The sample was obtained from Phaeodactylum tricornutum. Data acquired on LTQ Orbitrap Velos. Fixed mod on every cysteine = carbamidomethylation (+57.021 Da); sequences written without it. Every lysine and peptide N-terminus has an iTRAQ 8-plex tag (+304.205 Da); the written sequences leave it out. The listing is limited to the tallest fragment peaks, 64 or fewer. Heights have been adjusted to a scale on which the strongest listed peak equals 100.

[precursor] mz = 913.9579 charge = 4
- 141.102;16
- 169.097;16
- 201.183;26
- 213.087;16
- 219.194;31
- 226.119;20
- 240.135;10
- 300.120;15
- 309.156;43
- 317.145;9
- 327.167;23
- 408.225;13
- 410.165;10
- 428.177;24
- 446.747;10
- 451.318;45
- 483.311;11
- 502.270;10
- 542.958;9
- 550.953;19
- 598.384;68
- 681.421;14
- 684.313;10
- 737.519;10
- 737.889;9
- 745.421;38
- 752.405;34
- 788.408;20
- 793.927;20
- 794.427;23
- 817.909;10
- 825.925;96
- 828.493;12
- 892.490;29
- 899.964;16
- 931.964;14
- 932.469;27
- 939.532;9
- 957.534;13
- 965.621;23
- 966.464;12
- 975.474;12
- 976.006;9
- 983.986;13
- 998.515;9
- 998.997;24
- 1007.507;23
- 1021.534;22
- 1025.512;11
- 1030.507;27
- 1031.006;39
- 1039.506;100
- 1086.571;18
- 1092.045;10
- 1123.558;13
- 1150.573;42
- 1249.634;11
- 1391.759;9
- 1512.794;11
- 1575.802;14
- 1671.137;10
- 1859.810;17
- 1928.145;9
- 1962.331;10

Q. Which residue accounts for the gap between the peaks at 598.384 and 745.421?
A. Observed difference: 147.037. Matching residue: methionine (M) with oxidation. Residue mass: 147.035.

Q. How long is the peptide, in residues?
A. A total of 23 residues.

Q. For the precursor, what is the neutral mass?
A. Mass (neutral) 3651.802 Da, computed as (m/z − 1.00728) × 4.

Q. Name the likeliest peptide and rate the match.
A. KIDYM[Oxidation]NNM[Oxidation]PDSQPAGTVEEFM[Oxidation]FK (prob. 95%)

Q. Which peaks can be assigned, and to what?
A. 1039.506 = b12++, 825.925 = b8++, 598.384 = y2+, 451.318 = y1+, 1150.573 = y6+, 1031.006 = b12-NH3++, 745.421 = y3+, 752.405 = b7++, 892.490 = y4+, 1030.507 = b12-H2O++, 932.469 = b10++ iso1, 428.177 = internal PDSQ, 327.167 = internal PAGT, 965.621 = b3+, 1021.534 = y5+, 788.408 = y11++, 226.119 = internal QP, 1086.571 = y6-CH4SO+, 141.102 = internal PA-CO, 169.097 = internal PA, 213.087 = internal PD, 300.120 = internal PDS, 931.964 = b10++, 681.421 = y3-CH4SO+, 1575.802 = y11+, 957.534 = y5-CH4SO+, 1123.558 = b14++, 975.474 = b11++, 828.493 = y4-CH4SO+, 966.464 = b11-H2O++, 1249.634 = y7+, 483.311 = b3++, 737.519 = b1+, 502.270 = y5-H2O++, 446.747 = y4++

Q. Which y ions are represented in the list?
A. y1, y2, y3, y4, y5, y6, y7 and y11.

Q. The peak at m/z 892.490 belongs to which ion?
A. At m/z 892.490: y4+, corresponding to the last 4 residues (FMFK), charge 1+.